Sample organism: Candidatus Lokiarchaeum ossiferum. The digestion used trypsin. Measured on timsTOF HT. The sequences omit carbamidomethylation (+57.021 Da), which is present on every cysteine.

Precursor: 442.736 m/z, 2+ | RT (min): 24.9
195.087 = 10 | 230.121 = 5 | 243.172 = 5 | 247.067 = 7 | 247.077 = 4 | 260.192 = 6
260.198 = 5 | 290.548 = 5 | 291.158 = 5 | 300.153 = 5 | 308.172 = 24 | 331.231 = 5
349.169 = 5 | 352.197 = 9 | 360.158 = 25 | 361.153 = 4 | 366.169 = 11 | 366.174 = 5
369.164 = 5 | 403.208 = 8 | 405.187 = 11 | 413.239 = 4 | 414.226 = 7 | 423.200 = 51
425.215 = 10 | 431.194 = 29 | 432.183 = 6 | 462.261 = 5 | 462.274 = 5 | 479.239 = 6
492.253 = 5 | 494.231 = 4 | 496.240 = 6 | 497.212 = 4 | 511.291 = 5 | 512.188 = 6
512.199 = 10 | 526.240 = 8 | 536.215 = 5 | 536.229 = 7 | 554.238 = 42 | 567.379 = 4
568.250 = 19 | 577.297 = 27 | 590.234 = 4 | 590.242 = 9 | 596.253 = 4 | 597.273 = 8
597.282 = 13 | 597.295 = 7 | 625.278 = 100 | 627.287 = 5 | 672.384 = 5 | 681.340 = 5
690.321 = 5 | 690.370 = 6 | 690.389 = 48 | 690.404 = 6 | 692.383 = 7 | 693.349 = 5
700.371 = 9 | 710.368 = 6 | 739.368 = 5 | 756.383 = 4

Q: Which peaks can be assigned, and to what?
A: y(2) at 260.198, y(3) at 331.231, y(4) at 462.274, y(5) at 577.297, y(6) at 690.389, y(7)++ at 414.226, b(2) at 195.087, b(3) at 308.172, b(4) at 423.200, b(5) at 554.238, b(6) at 625.278, y(2)-NH3 at 243.172, y(6)-H2O at 672.384, b(4)-H2O at 405.187, b(5)-H2O at 536.229, a(5) at 526.240, a(6) at 597.282, int. DM at 247.077, int. IDM at 360.158, int. HID at 366.174, int. IDMA at 431.194

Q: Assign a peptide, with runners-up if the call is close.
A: GHIDMAIK [0.99]

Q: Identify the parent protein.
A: 3-keto-5-aminohexanoate cleavage protein (NEF87_002601, A0ABY6HS27), residues 149 to 156.